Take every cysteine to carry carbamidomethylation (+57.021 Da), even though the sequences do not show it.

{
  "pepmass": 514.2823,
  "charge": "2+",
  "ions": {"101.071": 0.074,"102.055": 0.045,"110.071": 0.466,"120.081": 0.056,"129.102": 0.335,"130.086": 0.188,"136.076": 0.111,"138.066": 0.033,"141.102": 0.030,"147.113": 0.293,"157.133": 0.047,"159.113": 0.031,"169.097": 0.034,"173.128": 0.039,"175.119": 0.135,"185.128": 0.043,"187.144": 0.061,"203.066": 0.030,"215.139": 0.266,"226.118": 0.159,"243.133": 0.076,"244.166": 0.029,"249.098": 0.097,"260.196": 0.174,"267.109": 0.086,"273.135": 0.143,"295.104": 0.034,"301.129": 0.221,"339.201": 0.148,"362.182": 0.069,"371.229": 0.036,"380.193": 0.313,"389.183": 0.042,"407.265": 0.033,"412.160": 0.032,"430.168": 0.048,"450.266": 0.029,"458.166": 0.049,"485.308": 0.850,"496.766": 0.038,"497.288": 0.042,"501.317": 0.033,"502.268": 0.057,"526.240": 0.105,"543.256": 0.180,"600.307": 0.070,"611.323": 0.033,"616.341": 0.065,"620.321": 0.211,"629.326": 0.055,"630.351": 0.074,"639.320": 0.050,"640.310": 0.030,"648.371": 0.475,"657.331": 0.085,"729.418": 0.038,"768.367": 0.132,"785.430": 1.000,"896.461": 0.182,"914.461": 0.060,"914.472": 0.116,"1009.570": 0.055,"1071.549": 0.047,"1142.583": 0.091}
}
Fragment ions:
y_1+ +K 147.113
y_2+ +L 260.196
y_4+ +PQ 485.308
y_5+ +Y 648.371
y_6+ +H 785.430
y_7+ +E 914.472
b_2+ +LE 243.133
b_3+ +H 380.193
b_4+ +Y 543.256
b_5+ +P 640.310
b_6+ +Q 768.367
y_1-H2O+ 129.102
y_1-NH3+ 130.086
y_3-NH3+ 371.229
y_7-H2O+ 896.461
b_3-H2O+ 362.182
a_2+ 215.139
internal PQ 226.118
internal EH-H2O 249.098
internal EH 267.109
internal HY-CO 273.135
internal HY 301.129
internal PQL 339.201
internal YPQ 389.183
internal YPQL 502.268
internal HYPQ 526.240
Q immonium 101.071
E immonium 102.055
H immonium 110.071
Y immonium 136.076
Best match: LEHYPQLK
Confidence: 0.99
Close rivals: n/a
Modified residues: none
Molecular formula: C48H74N12O13
Calculated mass: 1026.5498 Da
Precursor error: +0.2 ppm
Intensity explained: 78%
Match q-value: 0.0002
Neutral mass: 1026.550 Da
Stretches of unproven order: none

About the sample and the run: The digest was prepared with trypsin. Note that fragments of known charge are reported as if singly charged.